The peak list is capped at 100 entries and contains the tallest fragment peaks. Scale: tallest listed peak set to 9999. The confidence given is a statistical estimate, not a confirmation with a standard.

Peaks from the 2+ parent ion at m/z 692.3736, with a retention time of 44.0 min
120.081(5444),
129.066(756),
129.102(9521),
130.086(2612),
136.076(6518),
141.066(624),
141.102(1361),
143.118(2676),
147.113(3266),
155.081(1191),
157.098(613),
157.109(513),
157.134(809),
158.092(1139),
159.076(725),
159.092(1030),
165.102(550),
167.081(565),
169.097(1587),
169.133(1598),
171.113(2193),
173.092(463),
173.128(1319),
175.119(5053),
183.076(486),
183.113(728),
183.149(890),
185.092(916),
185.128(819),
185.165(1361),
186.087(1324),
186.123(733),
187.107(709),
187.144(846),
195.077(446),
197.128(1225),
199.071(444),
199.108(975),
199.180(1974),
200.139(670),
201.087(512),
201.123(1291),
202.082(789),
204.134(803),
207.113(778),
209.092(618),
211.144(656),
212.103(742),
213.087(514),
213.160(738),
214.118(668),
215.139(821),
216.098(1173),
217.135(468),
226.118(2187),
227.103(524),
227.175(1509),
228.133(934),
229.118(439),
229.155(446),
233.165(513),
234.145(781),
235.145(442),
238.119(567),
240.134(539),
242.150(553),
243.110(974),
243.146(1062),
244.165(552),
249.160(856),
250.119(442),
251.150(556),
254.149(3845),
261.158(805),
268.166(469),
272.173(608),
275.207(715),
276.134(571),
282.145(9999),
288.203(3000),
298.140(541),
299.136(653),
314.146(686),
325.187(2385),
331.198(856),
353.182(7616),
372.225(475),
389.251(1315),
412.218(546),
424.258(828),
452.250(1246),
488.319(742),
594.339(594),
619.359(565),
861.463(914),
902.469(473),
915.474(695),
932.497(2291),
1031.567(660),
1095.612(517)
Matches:
1) [Gln->pyro-Glu]-QAVAVANQMVNKK [99%]
PTMs: cyclisation to pyroglutamate on the N-terminus
Molecular formula: C59H102N18O18S
Error: -1.0 ppm
Share of listed intensity explained: 39%
Observed mass: 1382.733 Da
Residues the ladder does not order: Q1-A2, N7-Q8
What each peak is:
mz,ion
282.145,b3
129.102,y1-H2O
353.182,b4
254.149,a3
147.113,y1
130.086,y1-NH3
325.187,a4
932.497,y8
389.251,y3
452.250,b5
155.081,a2
861.463,y7
424.258,a5
488.319,y4
275.207,y2
915.474,y8-NH3
314.146,int. ANQ
1031.567,y9
619.359,y5
242.150,int. AVA
183.076,b2
372.225,y3-NH3

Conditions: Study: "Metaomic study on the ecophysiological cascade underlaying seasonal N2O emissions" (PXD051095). Experimental condition: organism: wastewater treatment plant microbial community; extract: total protein, tryptic peptides. Digestion enzyme: trypsin. Spectra were recorded on Q Exactive Plus using HCD fragmentation.